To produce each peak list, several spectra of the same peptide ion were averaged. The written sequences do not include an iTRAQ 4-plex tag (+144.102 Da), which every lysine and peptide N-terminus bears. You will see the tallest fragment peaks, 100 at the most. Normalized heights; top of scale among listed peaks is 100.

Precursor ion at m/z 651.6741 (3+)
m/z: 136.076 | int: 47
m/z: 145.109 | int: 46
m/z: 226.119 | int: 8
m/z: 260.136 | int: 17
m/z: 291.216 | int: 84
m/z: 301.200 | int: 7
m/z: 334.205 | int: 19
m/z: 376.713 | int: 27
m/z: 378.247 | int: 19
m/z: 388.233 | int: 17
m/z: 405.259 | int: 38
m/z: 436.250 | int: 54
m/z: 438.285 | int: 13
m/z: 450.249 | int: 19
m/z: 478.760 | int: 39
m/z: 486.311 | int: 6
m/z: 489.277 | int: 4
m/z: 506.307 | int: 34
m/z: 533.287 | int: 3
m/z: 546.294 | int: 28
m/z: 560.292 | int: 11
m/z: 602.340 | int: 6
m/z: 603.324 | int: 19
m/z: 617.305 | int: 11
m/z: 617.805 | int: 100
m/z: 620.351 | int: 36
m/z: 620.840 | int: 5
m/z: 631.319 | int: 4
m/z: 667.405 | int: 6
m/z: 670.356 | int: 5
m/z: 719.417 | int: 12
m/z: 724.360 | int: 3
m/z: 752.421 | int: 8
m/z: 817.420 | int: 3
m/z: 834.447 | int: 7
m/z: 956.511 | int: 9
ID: DKYGFGYDVNTNK
P(correct): 0.99
Calculated mass: 1952.0005 Da
Matched intensity: 77%
Bond coverage: 10 of 12
Interpreted peaks:
- 291.216: y1+
- 405.259: y2+
- 506.307: y3+
- 620.351: y4+
- 719.417: y5+
- 834.447: y6+
- 260.136: b1+
- 752.421: b4+
- 376.713: b4++
- 450.249: b5++
- 956.511: b6+
- 478.760: b6++
- 560.292: b7++
- 617.805: b8++
- 724.360: b10++
- 388.233: y2-NH3+
- 489.277: y3-NH3+
- 602.340: y4-H2O+
- 603.324: y4-NH3+
- 817.420: y6-NH3+
- 667.405: a3+
- 136.076: imm. Y
- 145.109: tag ion

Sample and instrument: Sample species: Plasmodium falciparum. For these spectra the fragmentation method was HCD.